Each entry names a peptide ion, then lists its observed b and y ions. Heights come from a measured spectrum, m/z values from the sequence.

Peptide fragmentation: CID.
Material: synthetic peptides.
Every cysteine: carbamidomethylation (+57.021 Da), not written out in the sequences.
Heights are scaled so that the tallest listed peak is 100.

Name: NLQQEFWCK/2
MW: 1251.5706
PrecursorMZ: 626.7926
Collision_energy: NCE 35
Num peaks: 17
228.134 19 b2
307.143 43 y2
356.193 28 b3
385.171 3 y5²⁺
449.200 1 y6²⁺
484.251 15 b4
493.223 84 y3
513.229 65 y7²⁺
569.771 32 y8²⁺
613.294 27 b5
640.291 55 y4
760.362 33 b6
769.334 48 y5
897.392 95 y6
946.442 23 b7
1025.451 100 y7
1106.472 21 b8

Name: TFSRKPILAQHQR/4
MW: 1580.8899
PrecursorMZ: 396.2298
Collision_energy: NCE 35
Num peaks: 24
175.119 2 y1
249.123 6 b2
303.178 9 y2
310.679 1 b5²⁺
320.170 3 y5²⁺
321.523 25 y8³⁺
359.206 2 b6²⁺
376.712 11 y6²⁺
381.561 4 b10³⁺
415.748 1 b7²⁺
427.247 4 b11³⁺
433.254 6 y7²⁺
440.236 18 y3
445.265 100 y11³⁺
469.933 1 b12³⁺
481.780 10 y8²⁺
494.288 30 y12³⁺
507.808 5 b9²⁺
568.295 3 y4
571.838 3 b10²⁺
620.352 7 b5
639.332 4 y5
640.367 2 b11²⁺
752.416 2 y6

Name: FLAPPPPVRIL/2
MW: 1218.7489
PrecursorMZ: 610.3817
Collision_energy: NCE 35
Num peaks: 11
261.160 3 b2
332.197 3 b3
347.734 5 y6²⁺
396.261 6 y7²⁺
444.787 100 y8²⁺
480.305 19 y9²⁺
544.834 2 b10²⁺
694.461 3 y6
791.514 5 y7
888.567 8 y8
959.604 2 y9

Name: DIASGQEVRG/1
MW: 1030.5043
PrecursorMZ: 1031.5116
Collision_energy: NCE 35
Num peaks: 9
331.209 4 y3
572.267 1 b6
645.331 3 y6
701.310 3 b7
732.363 5 y7
800.378 1 b8
803.401 7 y8
916.485 100 y9
956.480 18 b9

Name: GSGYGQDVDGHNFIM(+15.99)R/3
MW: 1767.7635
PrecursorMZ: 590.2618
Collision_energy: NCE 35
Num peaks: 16
365.146 5 b4
422.167 1 b5
445.719 12 y7²⁺
503.232 10 y8²⁺
537.218 2 b11²⁺
552.766 6 y9²⁺
582.307 2 y4
610.280 15 y10²⁺
665.253 3 b7
674.309 11 y11²⁺
696.350 1 y5
702.820 100 y12²⁺
764.321 2 b8
784.352 22 y13²⁺
812.862 49 y14²⁺
879.348 2 b9

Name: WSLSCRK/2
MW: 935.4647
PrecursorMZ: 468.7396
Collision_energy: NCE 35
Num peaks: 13
147.113 4 y1
274.119 19 b2
275.642 4 y4²⁺
303.214 4 y2
332.184 38 y5²⁺
375.700 46 y6²⁺
387.203 8 b3
395.687 12 b6²⁺
463.245 31 y3
550.277 62 y4
663.361 100 y5
750.393 54 y6
790.366 19 b6

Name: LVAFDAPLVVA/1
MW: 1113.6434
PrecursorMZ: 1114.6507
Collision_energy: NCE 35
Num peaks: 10
498.329 13 y5
569.366 4 y6
617.329 5 b6
684.393 2 y7
714.382 5 b7
827.466 15 b8
831.461 3 y8
902.498 3 y9
926.535 100 b9
1025.603 90 b10

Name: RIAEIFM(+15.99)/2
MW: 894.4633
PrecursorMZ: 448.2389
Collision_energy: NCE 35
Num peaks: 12
166.053 39 y1
270.192 2 b2
313.122 91 y2
341.230 8 b3
365.716 3 b6²⁺
426.206 20 y3
470.272 21 b4
555.248 6 y4
583.356 98 b5
626.285 2 y5
730.425 100 b6
739.370 2 y6

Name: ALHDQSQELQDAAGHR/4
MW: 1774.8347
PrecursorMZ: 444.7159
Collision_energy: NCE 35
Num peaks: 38
175.119 3 y1
185.128 4 b2
220.622 5 y4²⁺
252.125 2 y7³⁺
256.140 13 y5²⁺
283.140 3 b5²⁺
289.819 5 y8³⁺
312.178 5 y2
313.654 8 y6²⁺
322.187 2 b3
326.656 15 b6²⁺
332.833 1 y9³⁺
369.199 51 y3
375.520 10 y10³⁺
377.683 29 y7²⁺
390.685 27 b7²⁺
404.530 13 y11³⁺
434.225 54 y8²⁺
437.214 11 b4
440.236 11 y4
455.207 13 b8²⁺
485.559 2 y13³⁺
498.746 100 y9²⁺
511.274 12 y5
531.245 9 y14³⁺
562.776 19 y10²⁺
565.273 12 b5
568.940 3 y15³⁺
575.778 4 b10²⁺
606.292 8 y11²⁺
626.300 8 y6
633.291 25 b11²⁺
652.305 10 b6
668.810 4 b12²⁺
704.329 2 b13²⁺
754.359 2 y7
780.363 4 b7
909.406 4 b8

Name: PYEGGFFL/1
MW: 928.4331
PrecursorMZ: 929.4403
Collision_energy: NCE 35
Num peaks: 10
261.123 3 b2
279.170 5 y2
390.166 36 b3
447.187 12 b4
504.209 17 b5
540.282 4 y5
651.277 100 b6
669.324 18 y6
798.346 63 b7
832.388 5 y7

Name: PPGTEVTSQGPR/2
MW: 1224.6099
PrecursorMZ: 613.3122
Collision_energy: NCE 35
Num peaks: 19
252.134 1 b3
272.172 1 y2
329.193 7 y3
353.182 2 b4
457.252 6 y4
482.225 6 b5
544.284 13 y5
564.786 100 y11²⁺
581.293 7 b6
645.331 28 y6
682.341 3 b7
744.400 27 y7
769.373 2 b8
873.442 12 y8
897.431 2 b9
954.453 1 b10
974.490 8 y9
1031.512 19 y10
1128.564 18 y11